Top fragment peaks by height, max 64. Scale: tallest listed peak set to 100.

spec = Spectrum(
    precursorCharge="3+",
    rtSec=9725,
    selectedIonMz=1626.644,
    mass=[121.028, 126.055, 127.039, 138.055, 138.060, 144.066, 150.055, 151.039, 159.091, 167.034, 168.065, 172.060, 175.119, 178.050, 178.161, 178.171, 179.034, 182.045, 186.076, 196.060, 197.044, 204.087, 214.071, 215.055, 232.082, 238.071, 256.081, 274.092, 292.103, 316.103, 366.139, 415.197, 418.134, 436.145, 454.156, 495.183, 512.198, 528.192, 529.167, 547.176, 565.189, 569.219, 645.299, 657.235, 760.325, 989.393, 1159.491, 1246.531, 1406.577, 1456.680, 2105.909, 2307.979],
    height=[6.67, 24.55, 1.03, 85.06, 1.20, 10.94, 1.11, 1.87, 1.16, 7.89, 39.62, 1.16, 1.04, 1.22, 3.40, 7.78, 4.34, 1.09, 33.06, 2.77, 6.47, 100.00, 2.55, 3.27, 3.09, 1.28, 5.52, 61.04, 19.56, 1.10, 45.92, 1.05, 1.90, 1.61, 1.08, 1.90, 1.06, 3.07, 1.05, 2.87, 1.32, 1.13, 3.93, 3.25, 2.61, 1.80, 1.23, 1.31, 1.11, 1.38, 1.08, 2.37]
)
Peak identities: no ion series assigned
Plausible peptides: no peptide assigned

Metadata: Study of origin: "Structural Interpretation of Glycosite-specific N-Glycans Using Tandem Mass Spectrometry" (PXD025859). Sample details: organism: Mus musculus; material: brain; treatment: untreated; extract: C18 desalting, MAX then HILIC glycopeptide enrichment. Protease used: trypsin. Mass spectrometer Orbitrap Fusion Lumos, fragmentation HCD.